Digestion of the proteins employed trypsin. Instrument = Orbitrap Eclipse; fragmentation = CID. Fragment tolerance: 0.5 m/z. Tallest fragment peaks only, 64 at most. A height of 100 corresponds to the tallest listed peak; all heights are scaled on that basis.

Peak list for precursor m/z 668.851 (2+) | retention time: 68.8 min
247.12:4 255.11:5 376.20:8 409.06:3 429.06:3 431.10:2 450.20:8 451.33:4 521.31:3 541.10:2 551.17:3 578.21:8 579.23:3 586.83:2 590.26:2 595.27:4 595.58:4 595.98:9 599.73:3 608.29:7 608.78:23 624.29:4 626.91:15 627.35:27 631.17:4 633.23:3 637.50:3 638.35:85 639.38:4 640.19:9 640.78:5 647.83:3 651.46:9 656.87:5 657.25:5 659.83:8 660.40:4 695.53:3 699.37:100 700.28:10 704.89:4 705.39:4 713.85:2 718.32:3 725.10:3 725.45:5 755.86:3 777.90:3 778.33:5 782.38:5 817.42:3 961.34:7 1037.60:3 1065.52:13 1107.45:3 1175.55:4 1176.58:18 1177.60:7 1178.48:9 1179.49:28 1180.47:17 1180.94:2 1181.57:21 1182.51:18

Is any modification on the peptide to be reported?
Yes: a TMTpro tag on the N-terminus.

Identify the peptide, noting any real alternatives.
[TMTpro]-AFDSGPWPR - fairly high

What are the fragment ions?
699.37: y6 | 638.35: b3 | 1065.52: b7 | 700.28: y6 iso1 | 659.83: prec-H2O^2+ | 376.20: b1 | 961.34: y8 | 725.45: b4 | 782.38: b5 | 255.11: y2-NH3 | 639.38: b3 iso1 | 595.27: y5-NH3

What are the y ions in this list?
y6 and y8.